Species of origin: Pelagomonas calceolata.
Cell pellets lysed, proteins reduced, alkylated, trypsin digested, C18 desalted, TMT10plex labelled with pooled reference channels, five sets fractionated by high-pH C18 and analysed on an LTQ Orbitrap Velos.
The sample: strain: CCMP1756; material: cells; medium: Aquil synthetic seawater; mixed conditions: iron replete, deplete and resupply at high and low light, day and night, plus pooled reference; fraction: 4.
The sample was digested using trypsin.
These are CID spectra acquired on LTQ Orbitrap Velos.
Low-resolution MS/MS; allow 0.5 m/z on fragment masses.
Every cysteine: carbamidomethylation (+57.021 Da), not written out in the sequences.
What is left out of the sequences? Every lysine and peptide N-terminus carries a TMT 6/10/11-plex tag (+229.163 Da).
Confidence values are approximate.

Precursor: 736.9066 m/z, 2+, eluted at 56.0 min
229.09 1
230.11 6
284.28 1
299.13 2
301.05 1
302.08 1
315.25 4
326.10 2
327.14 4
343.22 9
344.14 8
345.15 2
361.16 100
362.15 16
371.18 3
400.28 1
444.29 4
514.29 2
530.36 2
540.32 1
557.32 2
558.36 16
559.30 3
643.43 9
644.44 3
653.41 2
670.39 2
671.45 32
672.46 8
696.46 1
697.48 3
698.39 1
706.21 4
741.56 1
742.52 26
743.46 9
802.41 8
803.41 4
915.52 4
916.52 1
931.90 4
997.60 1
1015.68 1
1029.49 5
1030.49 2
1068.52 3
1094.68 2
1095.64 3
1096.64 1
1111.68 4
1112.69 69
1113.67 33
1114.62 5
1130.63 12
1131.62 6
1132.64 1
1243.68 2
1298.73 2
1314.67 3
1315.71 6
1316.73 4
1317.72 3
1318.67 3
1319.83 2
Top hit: ITNLAPGTDWR
Conf.: 99%
Elemental formula: C63[13C]4H106N17[15N]O19
Share of listed intensity explained: 79%
Observed mass: 1471.799 Da
Residues whose order the peaks leave open: P6-T8
Assignments: a1 (315.25), b1 (343.22), y2 (361.16), y2 13C (362.15), b2 (444.29), b3 (558.36), a4 (643.43), b4 (671.45), b4 13C (672.46), b5 (742.52), b5 13C (743.46), y7 (802.41), y7 13C (803.41), y8 (915.52), y8 13C (916.52), b8 (997.60), y9 (1029.49), y9 13C (1030.49), b9-H2O (1094.68), b9-NH3 (1095.64), b9-NH3 13C (1096.64), b9 (1112.69), b9 13C (1113.67), y10 (1130.63), y10 13C (1131.62), b10 (1298.73)